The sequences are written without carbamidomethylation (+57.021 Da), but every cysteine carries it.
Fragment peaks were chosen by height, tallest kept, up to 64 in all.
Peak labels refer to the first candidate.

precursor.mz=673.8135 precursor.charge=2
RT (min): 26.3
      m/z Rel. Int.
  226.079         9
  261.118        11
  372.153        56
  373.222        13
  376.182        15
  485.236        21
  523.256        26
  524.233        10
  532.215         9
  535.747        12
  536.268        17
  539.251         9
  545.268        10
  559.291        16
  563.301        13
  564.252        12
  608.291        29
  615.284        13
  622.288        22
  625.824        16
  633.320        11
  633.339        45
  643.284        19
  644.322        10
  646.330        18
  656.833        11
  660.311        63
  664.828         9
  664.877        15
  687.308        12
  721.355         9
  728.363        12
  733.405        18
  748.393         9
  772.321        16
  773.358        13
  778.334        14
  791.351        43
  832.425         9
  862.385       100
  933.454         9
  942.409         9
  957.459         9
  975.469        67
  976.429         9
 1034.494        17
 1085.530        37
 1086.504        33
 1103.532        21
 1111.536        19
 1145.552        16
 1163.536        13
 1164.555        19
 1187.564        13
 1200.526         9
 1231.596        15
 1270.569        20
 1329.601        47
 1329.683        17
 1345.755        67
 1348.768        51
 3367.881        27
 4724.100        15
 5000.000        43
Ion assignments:
376.182 y3 +NDK
523.256 y4 +F
660.311 y5 +H
791.351 y6 +M
862.385 y7 +A
975.469 y8 +I
1103.532 y9 +Q
372.153 b3 +NEQ
485.236 b4 +I
687.308 b6 +AM
1200.526 b10
643.284 y5-NH3
957.459 y8-H2O
1085.530 y9-H2O
1086.504 y9-NH3
226.079 b2-H2O
539.251 b5-NH3
Sequence: NEQIAMHFNDK (almost certain)
Mods: none
Chemical formula: C57H87N17O19S
Error: +2.9 ppm
Measured neutral mass: 1345.612 Da

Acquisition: The sample was taken from Adineta vaga. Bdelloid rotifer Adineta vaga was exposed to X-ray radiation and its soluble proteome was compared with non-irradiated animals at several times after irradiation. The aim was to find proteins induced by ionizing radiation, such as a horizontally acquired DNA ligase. The sample: material: whole animal soluble protein extract. Peptides were produced with trypsin as the protease. Measured on timsTOF Pro.